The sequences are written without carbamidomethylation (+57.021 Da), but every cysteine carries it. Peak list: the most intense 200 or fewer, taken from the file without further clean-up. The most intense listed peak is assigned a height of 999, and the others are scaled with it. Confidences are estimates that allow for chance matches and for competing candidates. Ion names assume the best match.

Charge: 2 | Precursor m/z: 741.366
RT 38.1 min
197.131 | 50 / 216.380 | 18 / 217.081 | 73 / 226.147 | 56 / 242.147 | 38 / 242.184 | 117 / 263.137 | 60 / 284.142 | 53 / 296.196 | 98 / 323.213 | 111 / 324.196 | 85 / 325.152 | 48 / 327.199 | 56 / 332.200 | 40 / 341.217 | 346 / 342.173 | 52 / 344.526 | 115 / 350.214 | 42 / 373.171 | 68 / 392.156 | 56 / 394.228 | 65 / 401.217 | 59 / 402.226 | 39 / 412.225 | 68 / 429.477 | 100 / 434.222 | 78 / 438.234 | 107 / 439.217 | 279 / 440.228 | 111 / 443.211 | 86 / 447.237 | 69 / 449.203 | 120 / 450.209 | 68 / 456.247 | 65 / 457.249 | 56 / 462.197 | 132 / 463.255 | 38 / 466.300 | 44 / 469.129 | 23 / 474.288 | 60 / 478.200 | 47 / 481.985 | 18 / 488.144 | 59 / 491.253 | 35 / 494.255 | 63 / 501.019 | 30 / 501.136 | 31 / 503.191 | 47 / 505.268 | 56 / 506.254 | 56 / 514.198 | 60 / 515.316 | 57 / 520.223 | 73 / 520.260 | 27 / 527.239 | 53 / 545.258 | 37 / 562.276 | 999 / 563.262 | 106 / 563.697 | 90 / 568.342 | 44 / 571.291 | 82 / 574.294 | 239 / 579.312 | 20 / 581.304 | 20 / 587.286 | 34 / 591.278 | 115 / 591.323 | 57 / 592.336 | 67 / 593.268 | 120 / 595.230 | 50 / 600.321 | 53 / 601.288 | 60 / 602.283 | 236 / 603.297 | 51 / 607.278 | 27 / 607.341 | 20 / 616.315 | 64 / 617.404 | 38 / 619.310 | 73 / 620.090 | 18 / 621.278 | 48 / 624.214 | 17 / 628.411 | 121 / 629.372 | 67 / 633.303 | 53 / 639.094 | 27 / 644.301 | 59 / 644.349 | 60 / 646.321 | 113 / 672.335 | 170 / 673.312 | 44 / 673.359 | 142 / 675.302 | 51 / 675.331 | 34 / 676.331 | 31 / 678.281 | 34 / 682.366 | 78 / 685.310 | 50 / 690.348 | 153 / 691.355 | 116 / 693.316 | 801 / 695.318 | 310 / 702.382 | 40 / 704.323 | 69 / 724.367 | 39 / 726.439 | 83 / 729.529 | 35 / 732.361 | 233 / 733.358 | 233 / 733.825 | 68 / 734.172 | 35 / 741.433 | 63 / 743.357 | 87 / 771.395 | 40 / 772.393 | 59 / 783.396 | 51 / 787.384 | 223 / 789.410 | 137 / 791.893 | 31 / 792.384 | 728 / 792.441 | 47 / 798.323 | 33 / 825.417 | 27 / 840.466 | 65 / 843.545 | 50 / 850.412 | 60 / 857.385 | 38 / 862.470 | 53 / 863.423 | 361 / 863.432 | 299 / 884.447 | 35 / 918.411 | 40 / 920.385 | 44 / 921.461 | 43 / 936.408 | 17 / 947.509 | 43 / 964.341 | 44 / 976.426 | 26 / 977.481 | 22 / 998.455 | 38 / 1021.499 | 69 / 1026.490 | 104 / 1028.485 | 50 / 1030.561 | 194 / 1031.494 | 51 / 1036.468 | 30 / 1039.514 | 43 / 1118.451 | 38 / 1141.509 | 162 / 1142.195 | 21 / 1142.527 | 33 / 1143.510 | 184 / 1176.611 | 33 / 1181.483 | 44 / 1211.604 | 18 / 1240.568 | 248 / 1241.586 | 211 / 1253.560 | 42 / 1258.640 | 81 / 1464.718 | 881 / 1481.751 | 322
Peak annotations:
434.222: y4
562.276: y6
693.316: y7
792.384: y8
863.423: y9
1026.490: y10
1141.509: y11
1240.568: y12
242.147: b2
341.217: b3
456.247: b4
619.310: b5
690.348: b6
789.410: b7
977.481: b9
545.258: y6-17
323.213: b3-18
324.196: b3-17
438.234: b4-18
439.217: b4-17
601.288: b5-18
602.283: b5-17
672.335: b6-18
673.312: b6-17
771.395: b7-18
772.393: b7-17
1031.494: b10-17
732.361: p-18^2
449.203: int(VDYA)
491.253: int(LVDY)
450.209: int(VDYA)+i
691.355: b6+i
Putative peptide: QLVDYAVMGAGMAR (secure)
Elemental formula: C63H104N18O19S2
Share of listed intensity explained: 39%
Bond coverage: 9 of 13
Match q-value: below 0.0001
From protein: Phosphate acyltransferase (plsX, Q57DX5)
Position in protein: 154-167
Measured neutral mass: 1480.717 Da
Order not fixed by the main ion series: Q1-L2, G11-R14

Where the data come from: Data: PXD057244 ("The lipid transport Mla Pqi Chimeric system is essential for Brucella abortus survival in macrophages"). The origin of the sample is Brucella abortus. Sample details: material: cell lysate; extract: Strep-tag affinity pull-down of MpcA (MagStrep XT beads). Proteins were digested with trypsin. Tandem mass spectra were obtained on timsTOF Pro.